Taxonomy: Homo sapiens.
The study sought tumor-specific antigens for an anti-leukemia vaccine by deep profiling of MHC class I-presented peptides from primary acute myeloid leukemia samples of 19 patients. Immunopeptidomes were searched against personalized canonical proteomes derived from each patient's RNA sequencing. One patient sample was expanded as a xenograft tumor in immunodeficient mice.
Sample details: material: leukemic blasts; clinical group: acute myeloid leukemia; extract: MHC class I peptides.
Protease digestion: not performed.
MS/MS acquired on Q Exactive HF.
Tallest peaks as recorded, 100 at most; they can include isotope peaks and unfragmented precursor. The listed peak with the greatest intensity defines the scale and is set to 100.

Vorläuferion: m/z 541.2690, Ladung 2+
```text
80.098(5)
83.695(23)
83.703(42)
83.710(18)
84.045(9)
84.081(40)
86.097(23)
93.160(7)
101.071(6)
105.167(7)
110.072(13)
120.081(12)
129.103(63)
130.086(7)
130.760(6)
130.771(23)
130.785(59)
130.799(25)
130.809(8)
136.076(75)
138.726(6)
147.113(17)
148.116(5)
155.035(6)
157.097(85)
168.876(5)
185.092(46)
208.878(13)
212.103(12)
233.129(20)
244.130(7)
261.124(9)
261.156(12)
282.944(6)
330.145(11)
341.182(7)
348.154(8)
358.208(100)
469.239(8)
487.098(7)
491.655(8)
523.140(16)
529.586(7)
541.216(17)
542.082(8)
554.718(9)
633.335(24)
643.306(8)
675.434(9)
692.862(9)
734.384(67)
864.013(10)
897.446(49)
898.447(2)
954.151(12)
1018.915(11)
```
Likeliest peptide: SPYTFQPNK
P(correct): 99%
Theoretical neutral mass: 1080.5240 Da | Error: -0.5 ppm | Intensity explained: 62% | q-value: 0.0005 | Observed mass: 1080.523 Da | Order not fixed by the main ion series: S1-P2, F5-Q6
Interpreted peaks:
- imm(Q-NH3), 84.045
- imm(K-NH3), 84.081
- imm(Q), 101.071
- imm(F), 120.081
- y(1)-H2O+, 129.103
- y(1)-NH3+, 130.086
- imm(Y), 136.076
- y(1)+, 147.113
- y(1)+ isotope, 148.116
- a(2)+, 157.097
- b(2)+, 185.092
- int. PN, 212.103
- int. PY-CO, 233.129
- y(2)-NH3+, 244.130
- int. PY, 261.124
- y(2)+, 261.156
- b(3)-H2O+, 330.145
- y(3)-NH3+, 341.182
- b(3)+, 348.154
- y(3)+, 358.208
- y(4)-NH3+, 469.239
- y(5)+, 633.335
- y(6)+, 734.384
- y(7)+, 897.446
- y(7)+ isotope, 898.447